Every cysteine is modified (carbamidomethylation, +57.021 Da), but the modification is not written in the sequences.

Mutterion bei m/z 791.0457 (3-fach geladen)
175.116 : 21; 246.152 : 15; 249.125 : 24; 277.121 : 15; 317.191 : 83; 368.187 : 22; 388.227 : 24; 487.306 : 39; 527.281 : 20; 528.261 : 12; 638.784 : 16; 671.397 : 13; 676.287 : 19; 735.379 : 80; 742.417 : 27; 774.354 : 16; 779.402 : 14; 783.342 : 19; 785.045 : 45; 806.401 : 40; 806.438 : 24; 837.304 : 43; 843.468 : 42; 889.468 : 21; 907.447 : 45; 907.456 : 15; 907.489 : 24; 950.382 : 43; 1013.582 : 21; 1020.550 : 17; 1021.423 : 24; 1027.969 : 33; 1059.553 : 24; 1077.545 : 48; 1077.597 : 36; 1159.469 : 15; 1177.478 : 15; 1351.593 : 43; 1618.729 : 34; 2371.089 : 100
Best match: FEGDSWDLASSVGLTATM[Oxidation]VAAAR
Certainty: 99%
Mods: oxidation on M18
Formula: C102H159N27O36S
Calculated mass: 2370.1162 Da
Intensity explained: 56%
Backbone bonds with an ion: 12 of 22
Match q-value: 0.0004
Neutral mass: 2370.115 Da
Residues whose order the peaks leave open: F1-E2, G3-D7, S10-G13, T15-A16, T17-M18
Fragment matches:
y1+ +R 175.116
y2+ +A 246.152
y3+ +A 317.191
y4+ +A 388.227
y5+ +V 487.306
y7+ +TM[Oxidation] 735.379
y9+ +TA 907.456
y10+ +L 1020.550
b2+ +FE 277.121
b7+ 837.304
b8+ +L 950.382
b9+ +A 1021.423
b13+ 1351.593
y8-CH4SO+ 742.417
y9-CH4SO+ 843.468
y9-H2O+ 889.468
y11-H2O+ 1059.553
b11-H2O+ 1177.478
b16-H2O+ 1618.729
a2+ 249.125
p-H2O+++ 785.045

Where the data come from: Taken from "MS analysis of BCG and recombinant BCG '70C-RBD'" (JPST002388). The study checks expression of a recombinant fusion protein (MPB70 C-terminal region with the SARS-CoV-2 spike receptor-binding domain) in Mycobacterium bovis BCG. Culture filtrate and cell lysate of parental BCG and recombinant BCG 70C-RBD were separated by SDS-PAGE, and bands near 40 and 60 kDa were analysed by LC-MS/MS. Conditions of this sample: organism: Mycobacterium bovis BCG; medium: Sauton medium; extract: SDS-PAGE gel band, in-gel trypsin digest. Proteins were digested with trypsin. Mass spectrometer: TripleTOF 5600.